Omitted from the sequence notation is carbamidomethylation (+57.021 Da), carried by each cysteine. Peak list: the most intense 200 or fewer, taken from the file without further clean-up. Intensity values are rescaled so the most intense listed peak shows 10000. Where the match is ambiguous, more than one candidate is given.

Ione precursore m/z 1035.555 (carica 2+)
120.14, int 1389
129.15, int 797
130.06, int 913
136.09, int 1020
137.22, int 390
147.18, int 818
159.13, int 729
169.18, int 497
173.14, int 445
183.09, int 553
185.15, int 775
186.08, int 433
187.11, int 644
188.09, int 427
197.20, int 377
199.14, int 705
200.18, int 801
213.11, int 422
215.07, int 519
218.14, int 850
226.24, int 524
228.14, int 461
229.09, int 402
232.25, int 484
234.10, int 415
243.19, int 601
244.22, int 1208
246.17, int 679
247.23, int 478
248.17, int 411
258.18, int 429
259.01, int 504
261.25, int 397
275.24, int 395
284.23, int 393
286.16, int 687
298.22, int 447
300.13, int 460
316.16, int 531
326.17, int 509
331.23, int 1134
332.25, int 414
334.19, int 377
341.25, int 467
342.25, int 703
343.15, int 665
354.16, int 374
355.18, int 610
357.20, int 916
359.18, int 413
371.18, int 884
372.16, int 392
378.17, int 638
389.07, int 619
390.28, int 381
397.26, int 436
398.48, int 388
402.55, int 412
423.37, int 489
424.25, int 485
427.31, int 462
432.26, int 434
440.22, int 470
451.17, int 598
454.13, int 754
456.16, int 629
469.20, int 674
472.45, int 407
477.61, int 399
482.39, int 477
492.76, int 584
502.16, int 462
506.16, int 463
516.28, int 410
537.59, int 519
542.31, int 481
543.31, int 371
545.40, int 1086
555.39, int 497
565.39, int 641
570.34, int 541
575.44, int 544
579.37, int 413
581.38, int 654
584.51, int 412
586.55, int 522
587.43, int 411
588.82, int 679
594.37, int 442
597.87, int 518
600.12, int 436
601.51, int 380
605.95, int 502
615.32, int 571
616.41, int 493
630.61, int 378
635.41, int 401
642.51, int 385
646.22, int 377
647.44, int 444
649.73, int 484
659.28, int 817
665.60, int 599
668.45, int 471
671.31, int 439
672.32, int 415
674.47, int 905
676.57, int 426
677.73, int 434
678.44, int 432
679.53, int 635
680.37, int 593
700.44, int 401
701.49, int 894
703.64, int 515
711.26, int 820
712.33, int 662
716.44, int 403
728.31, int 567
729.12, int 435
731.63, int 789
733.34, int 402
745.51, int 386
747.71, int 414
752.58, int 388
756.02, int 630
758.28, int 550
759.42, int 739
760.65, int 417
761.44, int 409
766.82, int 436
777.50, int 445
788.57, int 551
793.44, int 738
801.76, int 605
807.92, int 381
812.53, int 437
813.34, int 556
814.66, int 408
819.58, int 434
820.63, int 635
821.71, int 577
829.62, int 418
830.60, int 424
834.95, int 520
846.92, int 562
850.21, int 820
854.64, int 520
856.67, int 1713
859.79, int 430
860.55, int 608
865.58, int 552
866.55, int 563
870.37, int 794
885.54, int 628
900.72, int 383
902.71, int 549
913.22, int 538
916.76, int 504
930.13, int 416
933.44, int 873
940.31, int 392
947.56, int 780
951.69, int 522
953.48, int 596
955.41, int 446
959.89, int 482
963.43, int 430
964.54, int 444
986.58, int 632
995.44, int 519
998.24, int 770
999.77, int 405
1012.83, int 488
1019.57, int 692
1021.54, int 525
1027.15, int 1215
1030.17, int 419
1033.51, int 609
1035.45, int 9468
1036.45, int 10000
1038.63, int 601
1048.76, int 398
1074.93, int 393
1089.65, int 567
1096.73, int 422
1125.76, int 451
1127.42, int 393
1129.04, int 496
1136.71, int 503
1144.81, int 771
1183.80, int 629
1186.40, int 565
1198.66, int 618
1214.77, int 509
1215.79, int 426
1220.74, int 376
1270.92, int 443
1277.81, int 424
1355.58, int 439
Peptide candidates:
1) SGTLPVHQIVGMGESFVLAK | 99%
PTMs: none; Formula: C93H152N24O27S; Calculated monoisotopic mass: 2069.0979 Da; Share of listed intensity explained: 10%; Bond coverage: 11 of 19; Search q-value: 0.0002
Ion assignments: 147.18: y1, 331.23: y3, 793.44: y7, 1038.63: y10, 856.67: y16^2+, 913.22: y17^2+, 246.17: b3, 359.18: b4, 456.16: b5, 555.39: b6, 933.44: b9, 1089.65: b11, 1220.74: b12, 228.14: b3-18, 341.25: b4-18, 218.14: y2 or a3, 120.14: imm F

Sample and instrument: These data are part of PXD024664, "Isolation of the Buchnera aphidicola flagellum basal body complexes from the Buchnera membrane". Species sampled: Buchnera aphidicola str. APS (Acyrthosiphon pisum). Conditions of this sample: strain: APS (symbiont of Acyrthosiphon pisum); material: Buchnera cells isolated from pea aphids; host: Acyrthosiphon pisum line LSR1, 4th instar. The digestion used trypsin. The spectra were recorded on Orbitrap Fusion. Fragment masses are of low resolution, good to about 0.5 m/z.